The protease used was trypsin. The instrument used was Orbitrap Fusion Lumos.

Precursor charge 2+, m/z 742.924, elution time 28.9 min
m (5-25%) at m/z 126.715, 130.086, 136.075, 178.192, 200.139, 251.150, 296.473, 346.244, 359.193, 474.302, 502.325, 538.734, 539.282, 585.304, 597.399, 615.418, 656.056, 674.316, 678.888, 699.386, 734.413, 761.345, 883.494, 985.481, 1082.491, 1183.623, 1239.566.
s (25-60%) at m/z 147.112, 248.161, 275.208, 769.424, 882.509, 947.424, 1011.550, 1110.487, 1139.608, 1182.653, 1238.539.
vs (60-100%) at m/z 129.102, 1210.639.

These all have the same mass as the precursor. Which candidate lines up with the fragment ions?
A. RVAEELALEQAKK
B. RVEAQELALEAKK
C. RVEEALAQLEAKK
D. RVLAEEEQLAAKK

Best fit: A
Matched b and y ions per candidate: 10 for A, 5 for B, 7 for C and 5 for D.

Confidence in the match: 99%
Marked peaks:
  129.10 y1-H2O
  1210.64 b11
  1011.55 b9
  769.42 b7
  1182.65 a11
  1139.61 b10
  147.11 y1
  275.21 y2
  882.51 b8
  734.41 prec-NH3^2+
  130.09 y1-NH3
  474.30 y4
  585.30 b5
  346.24 y3
Looks chimeric with: SRTEAESWYQTK (2+, m/z 743.35): y2 248.16, y4 539.28, b6 674.32, b7 761.35, b8 947.42, b9 1110.49, b10 1238.54